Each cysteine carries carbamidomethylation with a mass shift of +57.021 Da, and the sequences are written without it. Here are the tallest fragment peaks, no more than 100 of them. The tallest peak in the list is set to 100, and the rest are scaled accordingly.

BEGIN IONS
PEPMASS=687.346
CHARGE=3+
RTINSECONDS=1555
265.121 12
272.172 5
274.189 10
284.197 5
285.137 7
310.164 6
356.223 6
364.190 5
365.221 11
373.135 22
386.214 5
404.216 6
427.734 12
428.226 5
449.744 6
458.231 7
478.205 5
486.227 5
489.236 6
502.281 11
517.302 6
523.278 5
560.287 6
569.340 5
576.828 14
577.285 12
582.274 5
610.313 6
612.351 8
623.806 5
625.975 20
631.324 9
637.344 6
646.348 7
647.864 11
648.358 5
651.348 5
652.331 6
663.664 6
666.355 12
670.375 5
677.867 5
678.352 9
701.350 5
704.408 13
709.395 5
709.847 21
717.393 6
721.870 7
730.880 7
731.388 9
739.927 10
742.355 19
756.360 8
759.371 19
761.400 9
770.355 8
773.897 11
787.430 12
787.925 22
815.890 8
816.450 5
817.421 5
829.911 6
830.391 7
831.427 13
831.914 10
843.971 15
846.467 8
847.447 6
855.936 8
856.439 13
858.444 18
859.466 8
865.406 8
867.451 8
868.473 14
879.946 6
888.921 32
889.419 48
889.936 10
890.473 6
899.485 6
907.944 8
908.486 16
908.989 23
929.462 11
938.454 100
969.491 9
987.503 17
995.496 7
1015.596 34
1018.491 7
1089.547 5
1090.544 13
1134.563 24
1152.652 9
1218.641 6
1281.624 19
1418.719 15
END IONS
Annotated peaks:
y3	365.221
y4	502.281
y5	631.324
y6	759.371
y7	858.444
y8	987.503
y9	1134.563
y10	1281.624
y11++	709.847
y12++	773.897
y14++	888.921
y15++	938.454
y15+++	625.975
y16+++	663.664
b3	284.197
y6-NH3	742.355
y8-H2O	969.491
y15-H2O++	929.462
b7-H2O	761.400
y14++ isotope	889.419
Possible identities:
#1 AIVDDKHFFEVQEHFAK [confident]
Modifications: none
Chemical formula: C96H138N24O27
Calculated monoisotopic mass: 2059.0163 Da
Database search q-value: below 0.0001
Neutral mass: 2059.016 Da

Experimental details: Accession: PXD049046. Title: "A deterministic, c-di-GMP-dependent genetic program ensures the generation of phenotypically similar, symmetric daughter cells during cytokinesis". Organism of origin: Myxococcus xanthus. The sample: material: cells; treatment: biotin 100 µM and cephalexin 35 µg/ml; time: 4 h; medium: 1% CTT liquid medium; extract: streptavidin enrichment of biotinylated proteins, on-bead tryptic digest. The protease used was trypsin. Data were collected with HCD fragmentation on Orbitrap Exploris 480.